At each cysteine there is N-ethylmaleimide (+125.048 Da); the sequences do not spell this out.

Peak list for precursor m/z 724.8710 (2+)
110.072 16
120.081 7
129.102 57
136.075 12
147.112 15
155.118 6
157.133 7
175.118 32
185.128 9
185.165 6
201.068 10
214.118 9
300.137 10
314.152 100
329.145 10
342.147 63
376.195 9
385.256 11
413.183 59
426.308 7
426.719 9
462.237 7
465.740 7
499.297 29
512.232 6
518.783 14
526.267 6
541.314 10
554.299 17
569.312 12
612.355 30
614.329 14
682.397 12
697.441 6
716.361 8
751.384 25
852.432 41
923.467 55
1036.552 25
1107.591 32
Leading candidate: CLALATHDNPLR
Posterior probability: 99%
PTMs: only the fixed ones
Error: +2.3 ppm
Share of listed intensity explained: 73%
Measured neutral mass: 1447.727 Da
Annotation: 110.07 [imm H], 157.13 [LA-CO internal], 175.12 [y1], 185.13 [LA internal], 201.07 [a1], 314.15 [a2], 342.15 [b2], 376.20 [y6^2+], 385.26 [y3], 413.18 [b3], 426.72 [y7^2+], 462.24 [y8^2+], 499.30 [y4], 518.78 [y9^2+], 526.27 [b4], 554.30 [y10^2+], 614.33 [y5], 716.36 [precursor-NH3^2+], 751.38 [y6], 852.43 [y7], 923.47 [y8], 1036.55 [y9], 1107.59 [y10]

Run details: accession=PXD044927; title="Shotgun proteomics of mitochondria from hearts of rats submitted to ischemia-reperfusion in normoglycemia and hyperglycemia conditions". Taxon: Rattus norvegicus. Experimental condition: material: cardiac mitochondria; treatment: ex vivo ischemia-reperfusion; medium: hyperglycemic Krebs-Henseleit buffer. Peptides were produced with trypsin as the protease. Recorded on Q Exactive HF.